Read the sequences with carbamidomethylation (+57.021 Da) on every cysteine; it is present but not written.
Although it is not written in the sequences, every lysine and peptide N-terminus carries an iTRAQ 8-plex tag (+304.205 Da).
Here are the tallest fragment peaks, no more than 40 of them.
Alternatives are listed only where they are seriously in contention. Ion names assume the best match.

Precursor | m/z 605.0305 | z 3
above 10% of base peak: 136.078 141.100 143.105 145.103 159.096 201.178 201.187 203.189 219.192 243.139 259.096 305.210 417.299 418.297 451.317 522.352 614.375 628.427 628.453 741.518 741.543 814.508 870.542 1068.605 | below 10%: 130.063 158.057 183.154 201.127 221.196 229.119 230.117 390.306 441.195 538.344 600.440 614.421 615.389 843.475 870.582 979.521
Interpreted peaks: Y immonium 136.078, whole tag 305.210, a1 390.306, b1 418.297, y1 451.317, a3 600.440, y2 614.375, b3 628.427, b4 741.518, y4 814.508, b7-H2O 1068.605
ID: LPLLEESLYK
ID confidence: near certain
Calculated monoisotopic mass: 1812.0858 Da
Mass error: -8.9 ppm
Neutral mass: 1812.070 Da

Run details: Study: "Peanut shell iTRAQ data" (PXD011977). This sample is of Arachis hypogaea origin. The sample: run type: fraction series; material: shell; extract: high-pH reversed-phase peptide fraction; itraq channels: mixed treatment conditions. Proteins were subjected to digestion with trypsin. Analysis was carried out on TripleTOF 5600.